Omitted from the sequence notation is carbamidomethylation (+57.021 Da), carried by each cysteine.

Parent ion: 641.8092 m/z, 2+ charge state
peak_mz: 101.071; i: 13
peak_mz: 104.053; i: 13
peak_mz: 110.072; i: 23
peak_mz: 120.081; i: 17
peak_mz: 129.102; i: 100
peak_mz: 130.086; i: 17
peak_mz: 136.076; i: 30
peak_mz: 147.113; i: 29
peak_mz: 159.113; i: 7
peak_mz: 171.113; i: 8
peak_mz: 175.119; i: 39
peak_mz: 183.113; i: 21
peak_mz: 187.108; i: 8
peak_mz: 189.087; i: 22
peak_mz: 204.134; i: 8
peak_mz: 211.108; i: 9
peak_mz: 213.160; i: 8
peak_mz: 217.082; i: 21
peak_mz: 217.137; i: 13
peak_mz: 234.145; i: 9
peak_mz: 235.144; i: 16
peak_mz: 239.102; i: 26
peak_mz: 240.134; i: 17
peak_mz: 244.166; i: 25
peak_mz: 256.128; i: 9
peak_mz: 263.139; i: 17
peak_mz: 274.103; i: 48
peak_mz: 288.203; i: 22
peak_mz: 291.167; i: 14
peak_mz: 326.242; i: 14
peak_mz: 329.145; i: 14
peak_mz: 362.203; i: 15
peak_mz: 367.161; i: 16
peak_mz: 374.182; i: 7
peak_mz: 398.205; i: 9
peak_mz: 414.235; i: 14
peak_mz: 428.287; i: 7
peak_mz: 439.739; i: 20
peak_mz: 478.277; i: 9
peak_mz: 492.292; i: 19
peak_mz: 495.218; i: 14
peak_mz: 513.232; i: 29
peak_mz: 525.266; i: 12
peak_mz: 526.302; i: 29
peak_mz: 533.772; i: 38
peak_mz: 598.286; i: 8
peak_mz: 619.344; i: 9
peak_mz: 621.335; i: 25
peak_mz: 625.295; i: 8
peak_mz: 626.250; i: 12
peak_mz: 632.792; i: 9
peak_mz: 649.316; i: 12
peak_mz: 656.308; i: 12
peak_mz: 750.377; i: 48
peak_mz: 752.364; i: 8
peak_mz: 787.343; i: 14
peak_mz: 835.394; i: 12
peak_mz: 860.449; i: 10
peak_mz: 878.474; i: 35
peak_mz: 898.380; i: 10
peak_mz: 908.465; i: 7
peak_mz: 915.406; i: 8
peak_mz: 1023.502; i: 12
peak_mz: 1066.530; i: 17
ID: SEGMKEEGLFR (99%)
PTMs: none; Chemical formula: C54H87N15O19S
Labelled peaks:
ion	m/z
immonium M	104.05
immonium F	120.08
y1+	175.12
a2+	189.09
b2+	217.08
b3+	274.10
y7++	439.74
y4+	492.29
y9++	533.77
y10++	598.29
y5+	621.34
y6+	750.38
y7+	878.47
y9+	1066.53

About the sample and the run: The sample under study is from Homo sapiens. Fragmentation was done with HCD.